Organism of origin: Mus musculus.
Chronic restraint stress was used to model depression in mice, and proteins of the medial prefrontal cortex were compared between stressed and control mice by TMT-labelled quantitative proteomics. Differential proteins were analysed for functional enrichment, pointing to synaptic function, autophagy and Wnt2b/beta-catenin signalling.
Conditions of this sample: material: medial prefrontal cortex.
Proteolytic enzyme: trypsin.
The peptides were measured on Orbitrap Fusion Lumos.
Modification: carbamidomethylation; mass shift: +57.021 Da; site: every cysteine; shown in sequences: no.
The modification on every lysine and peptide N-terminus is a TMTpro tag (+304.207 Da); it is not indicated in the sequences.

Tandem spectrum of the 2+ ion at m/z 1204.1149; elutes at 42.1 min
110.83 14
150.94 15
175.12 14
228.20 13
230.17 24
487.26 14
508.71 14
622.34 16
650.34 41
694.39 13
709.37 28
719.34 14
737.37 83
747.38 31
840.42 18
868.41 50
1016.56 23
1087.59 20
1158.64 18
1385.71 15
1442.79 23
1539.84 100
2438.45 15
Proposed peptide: SEESMPGGGLAAGLVSANSNVR (prob. 90%)
Molecular formula: C93[13C]7H168N28[15N]2O36S | Theoretical neutral mass: 2406.2134 Da | Explained intensity: 76% | Cleavages seen: 9 of 21 | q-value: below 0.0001 | Protein: Ral GTPase-activating protein subunit alpha-1 (Ralgapa1, Q6GYP7) | Protein positions: 1574-1595 | Taxon: Mus musculus | Order taken from the database: S1-E3, G7-L10, G13-V15, S16-V21
Fragment annotation:
110.83 14 unassigned
150.94 15 unassigned
175.12 14 y1+
228.20 13 unassigned
230.17 24 unassigned
487.26 14 unassigned
508.71 14 unassigned
622.34 16 a3+
650.34 41 b3+
694.39 13 unassigned
709.37 28 a4+
719.34 14 unassigned
737.37 83 b4+
747.38 31 y7+
840.42 18 a5+
868.41 50 b5+
1016.56 23 y10+
1087.59 20 y11+
1158.64 18 y12+
1385.71 15 unassigned
1442.79 23 y16+
1539.84 100 y17+
2438.45 15 unassigned